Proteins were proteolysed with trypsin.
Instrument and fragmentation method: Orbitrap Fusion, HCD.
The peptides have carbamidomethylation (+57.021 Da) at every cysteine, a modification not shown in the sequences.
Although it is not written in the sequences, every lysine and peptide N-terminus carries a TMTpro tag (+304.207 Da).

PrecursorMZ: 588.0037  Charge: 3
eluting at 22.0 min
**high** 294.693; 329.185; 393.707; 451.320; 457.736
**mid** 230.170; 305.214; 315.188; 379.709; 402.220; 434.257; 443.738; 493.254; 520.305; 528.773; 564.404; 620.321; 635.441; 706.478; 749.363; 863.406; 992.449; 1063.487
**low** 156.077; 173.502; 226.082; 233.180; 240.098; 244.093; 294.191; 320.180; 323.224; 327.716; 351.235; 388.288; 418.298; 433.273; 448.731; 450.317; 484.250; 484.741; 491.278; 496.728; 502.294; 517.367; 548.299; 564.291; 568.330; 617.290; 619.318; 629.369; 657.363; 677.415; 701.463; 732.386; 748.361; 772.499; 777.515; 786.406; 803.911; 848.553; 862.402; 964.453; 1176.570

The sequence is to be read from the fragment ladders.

Precursor m/z 588.0037, charge 3+, neutral mass 1760.989 Da.

y series from the C-terminal end, starting value H2O + H+ (19.018):
y1 451.320: +432.302 = K(+304.21)
y2 564.404: +113.084 = L/I
y3 635.441: +71.037 = A
y4 706.478: +71.037 = A
y5 777.515: +71.037 = A
y6 848.553: +71.038 = A
From: last y ion; to: whole peptide (MH+); difference: 913.44 = an open gap

The b series goes from the N-terminus, and its starting value is a proton (1.007):
b ion 433.273: +432.266 = possibly Q, or A + G, after taking off the terminal +304.21 (order not shown)
b ion 520.305: +87.032 = S
b ion 657.363: +137.058 = H
b ion 786.406: +129.043 = E

Across the two ladders, b 786.406 to the complement of y 848.553: 128.04 = Q

The steps fix {432.266}SHEQAAAALK, where a mass stands for residues that they leave open. L = Leu or Ile.

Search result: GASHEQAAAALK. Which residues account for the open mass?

- (tmtpro)-GA: calculated 432.266, observed 432.266
The peptide's calculated mass is 1761.003 Da.

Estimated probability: 0.90
Annotation:
305.214 whole tag
320.180 b4-H2O++
329.185 b4++
393.707 b5++
433.273 b2
448.731 b6-H2O++
451.320 y1
457.736 b6++
484.250 b7-H2O++
484.741 b7-NH3++
493.254 b7++
502.294 b3-H2O
520.305 b3
528.773 b8++
564.291 b9++
564.404 y2
629.369 a4
635.441 y3
657.363 b4
706.478 y4
777.515 y5
786.406 b5
848.553 y6
Likely interfering peptide: EGEENEALHK [z=3] - b2 491.278, b3 620.321, y3 701.463, b4 749.363, y4 772.499, b5 863.406, b6 992.449, b7 1063.487, b8 1176.570